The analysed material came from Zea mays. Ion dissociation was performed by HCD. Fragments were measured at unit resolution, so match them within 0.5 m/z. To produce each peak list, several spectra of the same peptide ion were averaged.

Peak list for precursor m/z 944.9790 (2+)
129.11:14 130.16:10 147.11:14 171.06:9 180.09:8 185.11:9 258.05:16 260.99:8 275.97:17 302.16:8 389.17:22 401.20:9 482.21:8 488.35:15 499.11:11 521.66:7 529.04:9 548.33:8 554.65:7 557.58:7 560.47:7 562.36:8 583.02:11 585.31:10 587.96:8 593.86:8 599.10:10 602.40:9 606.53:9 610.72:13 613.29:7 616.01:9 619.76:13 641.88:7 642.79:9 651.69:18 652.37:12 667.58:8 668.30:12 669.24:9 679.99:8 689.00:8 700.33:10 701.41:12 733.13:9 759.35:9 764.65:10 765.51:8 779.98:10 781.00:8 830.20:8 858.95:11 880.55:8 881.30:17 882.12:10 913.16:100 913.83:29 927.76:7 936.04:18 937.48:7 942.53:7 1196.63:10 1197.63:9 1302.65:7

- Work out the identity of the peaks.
  129.11 = y1-H2O, 147.11 = y1, 260.99 = b2, 389.17 = y3, 488.35 = y4, 599.10 = y11++, 701.41 = b13++, 936.04 = p-H2O++, 1196.63 = y11, 1197.63 = y11 isotope, 1302.65 = b12

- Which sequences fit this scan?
  * LM[Oxidation]ATM[Oxidation]LHNGTEAVVLEK [0.99]

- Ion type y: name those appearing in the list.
  y1, y3, y4 and y11.

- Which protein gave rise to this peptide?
  UDP-N-acetylmuramoyl-L-alanyl-D-glutamate--2,6-diaminopimelate ligase MurE homolog, chloroplastic (MURE, K7WCC7), residues 393 to 409.